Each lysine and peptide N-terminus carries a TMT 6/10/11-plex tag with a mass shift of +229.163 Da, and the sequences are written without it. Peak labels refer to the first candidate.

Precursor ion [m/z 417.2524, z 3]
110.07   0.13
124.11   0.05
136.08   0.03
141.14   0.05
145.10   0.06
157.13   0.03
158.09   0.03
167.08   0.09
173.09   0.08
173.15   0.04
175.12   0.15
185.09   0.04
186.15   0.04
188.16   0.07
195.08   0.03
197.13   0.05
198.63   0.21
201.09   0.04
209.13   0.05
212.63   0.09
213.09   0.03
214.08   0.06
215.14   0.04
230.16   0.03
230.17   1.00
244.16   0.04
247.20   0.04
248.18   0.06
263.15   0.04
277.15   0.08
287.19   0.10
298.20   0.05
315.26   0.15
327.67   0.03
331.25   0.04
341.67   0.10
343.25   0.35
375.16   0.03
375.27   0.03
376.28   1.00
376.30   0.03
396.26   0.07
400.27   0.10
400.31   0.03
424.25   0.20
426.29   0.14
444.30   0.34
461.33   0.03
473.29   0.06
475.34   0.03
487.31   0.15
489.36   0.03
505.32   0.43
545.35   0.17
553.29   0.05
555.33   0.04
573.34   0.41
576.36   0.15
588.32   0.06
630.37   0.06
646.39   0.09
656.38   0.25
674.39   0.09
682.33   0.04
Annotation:
y1 376.28
y2 505.32
y3 576.36
b1 343.25
b2 444.30
b3 573.34
b4 674.39
y2-H2O 487.31
y2-H2O++ 244.16
b2-H2O 426.29
b3-H2O 555.33
b4-H2O 656.38
a1 315.26
a3 545.35
a4 646.39
internal TA-CO 145.10
internal TA 173.09
internal AE 201.09
intact tag 230.17
Peptide: LTETAEK
Confidence in the match: very strong
Not ruled out: none
PTMs: only the fixed ones; Chemical formula: C49[13C]8H98N10[15N]2O18; Mass error: +1.8 ppm; Cleavages seen: 6 of 6; Neutral mass: 1248.735 Da

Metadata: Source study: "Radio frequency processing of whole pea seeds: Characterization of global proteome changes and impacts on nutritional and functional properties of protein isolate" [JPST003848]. In terms of species, the sample is from Lathyrus oleraceus subsp. oleraceus. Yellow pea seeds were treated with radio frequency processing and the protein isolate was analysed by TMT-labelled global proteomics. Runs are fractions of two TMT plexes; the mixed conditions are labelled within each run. The protease used was trypsin. MS/MS on Q Exactive, fragmentation by HCD.